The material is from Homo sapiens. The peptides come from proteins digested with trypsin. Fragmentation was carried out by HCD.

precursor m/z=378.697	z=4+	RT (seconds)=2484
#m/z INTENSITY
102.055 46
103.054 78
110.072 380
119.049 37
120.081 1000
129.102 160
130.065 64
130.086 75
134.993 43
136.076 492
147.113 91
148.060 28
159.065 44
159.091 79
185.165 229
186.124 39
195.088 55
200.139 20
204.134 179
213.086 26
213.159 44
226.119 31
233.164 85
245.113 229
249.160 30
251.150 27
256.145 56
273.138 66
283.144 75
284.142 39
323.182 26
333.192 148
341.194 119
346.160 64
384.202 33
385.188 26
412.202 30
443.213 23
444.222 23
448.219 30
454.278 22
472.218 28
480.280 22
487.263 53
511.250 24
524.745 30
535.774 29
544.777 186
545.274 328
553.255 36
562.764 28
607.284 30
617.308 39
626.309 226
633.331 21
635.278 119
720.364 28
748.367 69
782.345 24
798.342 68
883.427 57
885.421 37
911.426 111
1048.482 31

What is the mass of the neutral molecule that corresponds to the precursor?
The neutral mass is 1510.759 Da, from (m/z − 1.00728) × 4.

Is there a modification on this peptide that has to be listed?
None.

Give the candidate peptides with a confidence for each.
{"IFYDRAEYLHGK": "99%"}

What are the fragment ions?
147.113 y1; 204.134 y2; 341.194 y3; 454.278 y4; 487.263 y8(2+); 544.777 y9(2+); 626.309 y10(2+); 448.219 b7(2+); 129.102 y1-H2O; 130.086 y1-NH3; 186.124 y2-H2O; 323.182 y3-H2O; 535.774 y9-H2O(2+); 617.308 y10-H2O(2+); 233.164 a2; 195.088 int(HG); 251.150 int(LH); 472.218 int(DRAE); 102.055 Imm-E; 110.072 Imm-H; 120.081 Imm-F; 136.076 Imm-Y

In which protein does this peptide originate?
Helicase MOV-10 (MOV10, Q9HCE1), residues 110 to 121.